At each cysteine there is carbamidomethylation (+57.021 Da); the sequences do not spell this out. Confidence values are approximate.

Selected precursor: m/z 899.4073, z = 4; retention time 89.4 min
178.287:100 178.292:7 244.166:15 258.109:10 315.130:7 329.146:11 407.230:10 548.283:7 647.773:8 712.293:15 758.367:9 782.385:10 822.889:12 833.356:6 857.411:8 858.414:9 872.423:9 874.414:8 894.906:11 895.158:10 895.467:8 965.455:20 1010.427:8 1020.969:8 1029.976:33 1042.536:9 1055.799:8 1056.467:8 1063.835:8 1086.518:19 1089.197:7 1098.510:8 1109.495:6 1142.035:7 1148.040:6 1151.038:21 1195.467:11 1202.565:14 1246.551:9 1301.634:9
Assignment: VTNLTDYGCFVEIEEGVEGLVHVSEMDWTNK, carrying an aluminium ion in place of three protons (+23.958 Da) at an undetermined site [possible]
Fragment assignments:
548.283 → y4
758.367 → y13(2+)
822.889 → y14(2+)
872.423 → y15(2+)
894.906 → parent-18(4+)
895.158 → parent-18(4+) 13C
965.455 → y17(2+)
1010.427 → y8
1020.969 → y18-18(2+)
1029.976 → y18(2+)
1056.467 → y27(3+)
1086.518 → y19(2+)
1109.495 → y9
1142.035 → y20-18(2+)
1151.038 → y20(2+)
1195.467 → b10
1246.551 → y10

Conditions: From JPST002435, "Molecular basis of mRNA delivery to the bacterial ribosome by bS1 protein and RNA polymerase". The sample was taken from Escherichia coli. Recorded for this sample: fraction: peptide SEC fraction 6. Enzymatic digestion was performed using trypsin. The peptide ions were fragmented by HCD; the mass spectrometer was Orbitrap Fusion Lumos.